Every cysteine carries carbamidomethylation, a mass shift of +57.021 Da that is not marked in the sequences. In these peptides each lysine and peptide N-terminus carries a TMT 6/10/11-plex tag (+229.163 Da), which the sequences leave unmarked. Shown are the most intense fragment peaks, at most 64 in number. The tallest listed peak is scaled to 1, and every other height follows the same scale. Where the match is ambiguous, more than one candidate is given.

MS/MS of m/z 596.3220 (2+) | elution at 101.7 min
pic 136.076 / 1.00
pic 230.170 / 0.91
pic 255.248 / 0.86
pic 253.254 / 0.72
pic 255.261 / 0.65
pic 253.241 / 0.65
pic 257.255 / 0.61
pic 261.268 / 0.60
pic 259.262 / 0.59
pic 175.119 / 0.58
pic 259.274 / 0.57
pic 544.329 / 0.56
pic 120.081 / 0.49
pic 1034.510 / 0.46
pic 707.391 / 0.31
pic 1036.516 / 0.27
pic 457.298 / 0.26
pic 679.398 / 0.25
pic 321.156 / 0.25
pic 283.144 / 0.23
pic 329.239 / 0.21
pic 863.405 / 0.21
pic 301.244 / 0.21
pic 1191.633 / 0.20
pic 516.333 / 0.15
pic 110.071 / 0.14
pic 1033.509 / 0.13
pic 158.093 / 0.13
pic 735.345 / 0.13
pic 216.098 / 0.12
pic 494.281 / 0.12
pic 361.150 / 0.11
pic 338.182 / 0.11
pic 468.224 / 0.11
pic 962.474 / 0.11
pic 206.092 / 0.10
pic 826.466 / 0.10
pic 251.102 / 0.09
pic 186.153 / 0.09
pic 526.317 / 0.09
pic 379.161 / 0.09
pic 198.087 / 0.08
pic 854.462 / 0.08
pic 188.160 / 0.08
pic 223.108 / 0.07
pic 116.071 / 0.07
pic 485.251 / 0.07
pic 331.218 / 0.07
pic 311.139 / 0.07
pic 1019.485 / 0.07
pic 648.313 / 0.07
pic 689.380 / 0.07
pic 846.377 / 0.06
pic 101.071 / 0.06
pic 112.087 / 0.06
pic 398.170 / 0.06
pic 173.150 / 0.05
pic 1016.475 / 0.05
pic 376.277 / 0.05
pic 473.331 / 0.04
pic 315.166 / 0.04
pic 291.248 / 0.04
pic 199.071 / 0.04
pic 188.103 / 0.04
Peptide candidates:
* VQSYFYR, almost certain
Mods: only the fixed ones | Calculated mass: 1190.6287 Da | Mass error: +0.6 ppm | Bond coverage: 6 of 6 | Source protein: NADH-quinone oxidoreductase subunit B (MGAL_10B019377, A0A8B6H1C7) | Position in protein: 291-297 | Organism: Mytilus galloprovincialis | Precursor neutral mass: 1190.629 Da
Peak labels:
pic 136.076 / 1.00 <immonium Y>
pic 230.170 / 0.91 <intact tag>
pic 255.248 / 0.86 <unassigned>
pic 253.254 / 0.72 <unassigned>
pic 255.261 / 0.65 <unassigned>
pic 253.241 / 0.65 <unassigned>
pic 257.255 / 0.61 <unassigned>
pic 261.268 / 0.60 <unassigned>
pic 259.262 / 0.59 <unassigned>
pic 175.119 / 0.58 <y1>
pic 259.274 / 0.57 <unassigned>
pic 544.329 / 0.56 <b3>
pic 120.081 / 0.49 <immonium F>
pic 1034.510 / 0.46 <unassigned>
pic 707.391 / 0.31 <b4>
pic 1036.516 / 0.27 <unassigned>
pic 457.298 / 0.26 <b2>
pic 679.398 / 0.25 <a4>
pic 321.156 / 0.25 <y2-17>
pic 283.144 / 0.23 <unassigned>
pic 329.239 / 0.21 <b1>
pic 863.405 / 0.21 <y6>
pic 301.244 / 0.21 <a1>
pic 1191.633 / 0.20 <precursor>
pic 516.333 / 0.15 <a3>
pic 110.071 / 0.14 <unassigned>
pic 1033.509 / 0.13 <unassigned>
pic 158.093 / 0.13 <y1-17>
pic 735.345 / 0.13 <y5>
pic 216.098 / 0.12 <unassigned>
pic 494.281 / 0.12 <unassigned>
pic 361.150 / 0.11 <QSY-18 internal>
pic 338.182 / 0.11 <y2>
pic 468.224 / 0.11 <y3-17>
pic 962.474 / 0.11 <unassigned>
pic 206.092 / 0.10 <unassigned>
pic 826.466 / 0.10 <a5>
pic 251.102 / 0.09 <unassigned>
pic 186.153 / 0.09 <unassigned>
pic 526.317 / 0.09 <b3-18>
pic 379.161 / 0.09 <QSY internal>
pic 198.087 / 0.08 <unassigned>
pic 854.462 / 0.08 <b5>
pic 188.160 / 0.08 <unassigned>
pic 223.108 / 0.07 <unassigned>
pic 116.071 / 0.07 <unassigned>
pic 485.251 / 0.07 <y3>
pic 331.218 / 0.07 <unassigned>
pic 311.139 / 0.07 <unassigned>
pic 1019.485 / 0.07 <unassigned>
pic 648.313 / 0.07 <y4>
pic 689.380 / 0.07 <b4-18>
pic 846.377 / 0.06 <y6-17>
pic 101.071 / 0.06 <immonium Q>
pic 112.087 / 0.06 <immonium R-17>
pic 398.170 / 0.06 <SYF internal>
pic 173.150 / 0.05 <unassigned>
pic 1016.475 / 0.05 <unassigned>
pic 376.277 / 0.05 <unassigned>
pic 473.331 / 0.04 <unassigned>
pic 315.166 / 0.04 <unassigned>
pic 291.248 / 0.04 <unassigned>
pic 199.071 / 0.04 <unassigned>
pic 188.103 / 0.04 <unassigned>

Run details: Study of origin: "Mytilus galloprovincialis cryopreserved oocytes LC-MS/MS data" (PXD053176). In terms of species, the sample is from Mytilus galloprovincialis. Sample details: material: oocytes; multiplexed conditions: seawater control, DMSO 1.5 M, ethylene glycol 1.5 M, each cryoprotectant with flash freezing or monitored slow freezing; fraction: 5. Digestion of the proteins employed trypsin. Instrument | LTQ Orbitrap Elite.